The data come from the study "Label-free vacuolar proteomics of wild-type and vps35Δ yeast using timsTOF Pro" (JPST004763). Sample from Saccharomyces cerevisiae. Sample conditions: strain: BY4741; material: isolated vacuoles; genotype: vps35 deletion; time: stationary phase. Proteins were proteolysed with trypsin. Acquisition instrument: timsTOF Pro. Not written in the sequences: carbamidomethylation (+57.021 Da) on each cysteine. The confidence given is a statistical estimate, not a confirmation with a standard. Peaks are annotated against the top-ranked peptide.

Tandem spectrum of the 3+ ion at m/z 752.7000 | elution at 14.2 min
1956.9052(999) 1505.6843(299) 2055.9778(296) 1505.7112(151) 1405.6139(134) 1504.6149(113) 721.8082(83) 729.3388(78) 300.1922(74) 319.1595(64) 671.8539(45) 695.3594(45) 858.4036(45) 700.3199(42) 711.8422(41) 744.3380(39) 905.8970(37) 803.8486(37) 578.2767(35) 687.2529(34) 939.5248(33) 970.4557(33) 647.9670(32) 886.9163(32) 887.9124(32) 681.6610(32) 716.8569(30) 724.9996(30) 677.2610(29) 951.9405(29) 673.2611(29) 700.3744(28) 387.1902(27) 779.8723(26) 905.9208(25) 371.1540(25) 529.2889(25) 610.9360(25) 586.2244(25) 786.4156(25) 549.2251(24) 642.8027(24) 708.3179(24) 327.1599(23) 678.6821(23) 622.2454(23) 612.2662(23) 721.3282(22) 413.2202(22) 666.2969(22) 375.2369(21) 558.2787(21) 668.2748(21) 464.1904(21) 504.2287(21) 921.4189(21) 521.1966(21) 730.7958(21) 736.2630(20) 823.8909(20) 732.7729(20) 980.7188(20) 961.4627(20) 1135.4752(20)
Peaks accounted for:
319.1595 → y3 +GDK
721.3282 → y6 +MRD
858.4036 → y16++
886.9163 → y17++ +G
1956.9052 → y19 +PS
2055.9778 → y20 +V
300.1922 → b3 +SIV
921.4189 → y18-H2O++
Suggested sequence: SIVPSGASTGVHEALEMRDGDK - 0.90
Mods: none; Chemical formula: C93H154N28O35S; Calculated mass: 2255.0852 Da; Mass error: -3.1 ppm; Explained intensity: 41%; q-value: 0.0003; From protein: Enolase 1 (ENO1, P00924); Position in protein: 33-54; Organism: Saccharomyces cerevisiae; Precursor neutral mass: 2255.078 Da; Residues the ladder does not order: S1-I2, P4-S5, A7-E16, M17-D19, G20-K22